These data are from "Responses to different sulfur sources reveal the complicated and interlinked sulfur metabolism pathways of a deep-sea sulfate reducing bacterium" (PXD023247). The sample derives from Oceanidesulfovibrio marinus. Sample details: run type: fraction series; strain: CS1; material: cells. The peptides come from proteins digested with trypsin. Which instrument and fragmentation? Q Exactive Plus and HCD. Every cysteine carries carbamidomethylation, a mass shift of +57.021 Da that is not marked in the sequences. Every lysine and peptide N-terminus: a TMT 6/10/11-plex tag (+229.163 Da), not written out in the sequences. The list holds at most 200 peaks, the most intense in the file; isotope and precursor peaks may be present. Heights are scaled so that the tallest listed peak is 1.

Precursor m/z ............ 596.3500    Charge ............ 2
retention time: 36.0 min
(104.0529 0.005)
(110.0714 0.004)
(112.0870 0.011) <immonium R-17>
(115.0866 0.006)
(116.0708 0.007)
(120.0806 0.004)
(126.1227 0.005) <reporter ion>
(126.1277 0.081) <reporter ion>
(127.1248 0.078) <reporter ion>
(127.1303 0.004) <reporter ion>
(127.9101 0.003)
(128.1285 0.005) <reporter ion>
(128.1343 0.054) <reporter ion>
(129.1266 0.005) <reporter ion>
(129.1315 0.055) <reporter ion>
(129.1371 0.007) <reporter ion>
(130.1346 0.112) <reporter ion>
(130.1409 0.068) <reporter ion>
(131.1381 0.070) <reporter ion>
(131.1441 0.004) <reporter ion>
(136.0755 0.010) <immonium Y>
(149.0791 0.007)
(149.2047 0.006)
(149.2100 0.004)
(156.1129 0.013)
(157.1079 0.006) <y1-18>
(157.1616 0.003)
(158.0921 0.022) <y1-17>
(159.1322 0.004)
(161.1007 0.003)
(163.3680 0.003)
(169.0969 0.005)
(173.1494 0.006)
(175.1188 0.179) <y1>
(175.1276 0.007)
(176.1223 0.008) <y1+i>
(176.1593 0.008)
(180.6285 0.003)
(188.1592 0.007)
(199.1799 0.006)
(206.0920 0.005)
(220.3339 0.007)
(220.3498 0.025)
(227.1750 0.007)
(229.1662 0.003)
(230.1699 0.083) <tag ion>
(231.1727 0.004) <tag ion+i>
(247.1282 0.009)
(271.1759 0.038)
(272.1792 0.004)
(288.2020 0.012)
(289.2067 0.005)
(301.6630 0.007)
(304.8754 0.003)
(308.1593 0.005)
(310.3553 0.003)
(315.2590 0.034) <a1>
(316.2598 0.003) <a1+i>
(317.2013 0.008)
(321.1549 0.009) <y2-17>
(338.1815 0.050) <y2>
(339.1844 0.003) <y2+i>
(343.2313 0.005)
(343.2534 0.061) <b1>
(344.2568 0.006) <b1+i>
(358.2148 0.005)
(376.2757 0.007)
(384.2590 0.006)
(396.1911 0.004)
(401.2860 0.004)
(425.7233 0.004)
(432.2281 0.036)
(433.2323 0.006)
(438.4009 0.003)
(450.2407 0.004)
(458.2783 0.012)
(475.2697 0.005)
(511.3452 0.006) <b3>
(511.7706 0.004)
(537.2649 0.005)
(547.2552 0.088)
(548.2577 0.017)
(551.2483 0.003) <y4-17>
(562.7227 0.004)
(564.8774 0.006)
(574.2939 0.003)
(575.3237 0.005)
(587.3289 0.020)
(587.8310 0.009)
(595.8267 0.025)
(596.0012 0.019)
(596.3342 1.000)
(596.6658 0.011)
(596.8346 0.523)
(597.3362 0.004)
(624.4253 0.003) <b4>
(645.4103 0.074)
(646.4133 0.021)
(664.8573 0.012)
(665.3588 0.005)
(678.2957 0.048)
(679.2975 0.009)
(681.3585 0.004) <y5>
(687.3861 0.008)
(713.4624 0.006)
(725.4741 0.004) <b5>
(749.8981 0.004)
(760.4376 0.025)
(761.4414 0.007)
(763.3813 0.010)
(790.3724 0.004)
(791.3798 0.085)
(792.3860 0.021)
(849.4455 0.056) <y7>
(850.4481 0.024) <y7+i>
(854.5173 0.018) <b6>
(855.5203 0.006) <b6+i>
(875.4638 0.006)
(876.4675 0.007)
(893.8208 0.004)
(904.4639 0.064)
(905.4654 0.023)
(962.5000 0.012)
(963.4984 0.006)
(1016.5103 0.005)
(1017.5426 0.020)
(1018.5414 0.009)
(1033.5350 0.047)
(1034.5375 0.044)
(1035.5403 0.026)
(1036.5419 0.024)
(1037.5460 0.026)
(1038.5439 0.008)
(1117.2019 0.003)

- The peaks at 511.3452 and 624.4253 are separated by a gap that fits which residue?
  They sit 113.0801 apart, and that matches leucine or isoleucine (L/I) (residue mass 113.0841).

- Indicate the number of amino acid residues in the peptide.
  Residue count: 8.

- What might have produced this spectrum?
  LPAITEYR (99%)
Likely interfering peptide: SDDMLIIR, 2+, precursor 596.33. Ions: 288.2020 = y2, 401.2860 = y3, 432.2281 = b2, 547.2552 = b3, 645.4103 = y5, 678.2957 = b4, 760.4376 = y6, 791.3798 = b5, 875.4638 = y7, 904.4639 = b6, 1017.5426 = b7